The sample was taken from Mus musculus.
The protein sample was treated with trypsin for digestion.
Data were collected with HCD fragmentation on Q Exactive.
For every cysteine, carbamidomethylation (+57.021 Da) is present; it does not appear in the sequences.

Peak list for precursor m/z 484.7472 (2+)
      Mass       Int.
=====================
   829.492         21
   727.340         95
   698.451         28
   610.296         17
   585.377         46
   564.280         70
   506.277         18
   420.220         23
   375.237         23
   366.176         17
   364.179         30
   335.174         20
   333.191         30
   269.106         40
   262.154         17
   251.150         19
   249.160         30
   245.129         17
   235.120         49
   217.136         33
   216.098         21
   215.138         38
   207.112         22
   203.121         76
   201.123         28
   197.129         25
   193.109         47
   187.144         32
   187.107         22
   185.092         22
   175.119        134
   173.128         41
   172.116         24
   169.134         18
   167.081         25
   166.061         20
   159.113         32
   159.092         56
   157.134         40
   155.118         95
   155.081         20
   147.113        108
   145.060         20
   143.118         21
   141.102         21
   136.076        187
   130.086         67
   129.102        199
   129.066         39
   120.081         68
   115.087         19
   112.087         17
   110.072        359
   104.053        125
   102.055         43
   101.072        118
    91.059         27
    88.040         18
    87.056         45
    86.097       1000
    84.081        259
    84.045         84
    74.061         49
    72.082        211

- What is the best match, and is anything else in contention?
    GAIYGSSWK (high, 99%)

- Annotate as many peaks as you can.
  m/z 84.081: immonium K-17
m/z 86.097: immonium L/I
m/z 101.072: a(2)
m/z 129.066: b(2)
m/z 129.102: y(1)-18
m/z 130.086: y(1)-17
m/z 136.076: immonium Y
m/z 145.060: int GS
m/z 147.113: y(1)
m/z 159.092: immonium W
m/z 245.129: y(4)-18^2
m/z 333.191: y(2)
m/z 364.179: y(6)^2
m/z 420.220: y(3)
m/z 564.280: y(5)
m/z 727.340: y(6)

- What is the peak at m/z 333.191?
  The m/z 333.191 peak is y(2), meaning the last 2 residues (WK), charge 1+.